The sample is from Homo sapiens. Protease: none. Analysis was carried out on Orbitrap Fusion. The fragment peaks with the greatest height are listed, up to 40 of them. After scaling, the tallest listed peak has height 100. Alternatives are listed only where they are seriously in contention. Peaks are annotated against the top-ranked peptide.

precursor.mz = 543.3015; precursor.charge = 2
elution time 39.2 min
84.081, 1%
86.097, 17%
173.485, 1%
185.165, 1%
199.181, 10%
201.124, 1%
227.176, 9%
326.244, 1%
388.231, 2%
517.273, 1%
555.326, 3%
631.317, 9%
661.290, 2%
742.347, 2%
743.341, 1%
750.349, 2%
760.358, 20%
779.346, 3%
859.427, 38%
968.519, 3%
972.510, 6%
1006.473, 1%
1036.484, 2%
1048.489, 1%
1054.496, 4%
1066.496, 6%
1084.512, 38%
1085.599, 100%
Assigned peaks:
1085.599	parent
859.427	y7
760.358	y6
86.097	L/I immonium
199.181	a2
631.317	y5
227.176	b2
972.510	y8
968.519	b8
388.231	y3
742.347	y6-H2O
517.273	y4
326.244	b3
Call: ILVENENRV (confident, 99%)
Modified residues: none
Chemical formula: C46H80N14O16
Precursor mass error: +0.7 ppm
Bond coverage: 7 of 8
Protein: Tyrosine-protein kinase JAK2 (JAK2, O60674)
Position in protein: 982-990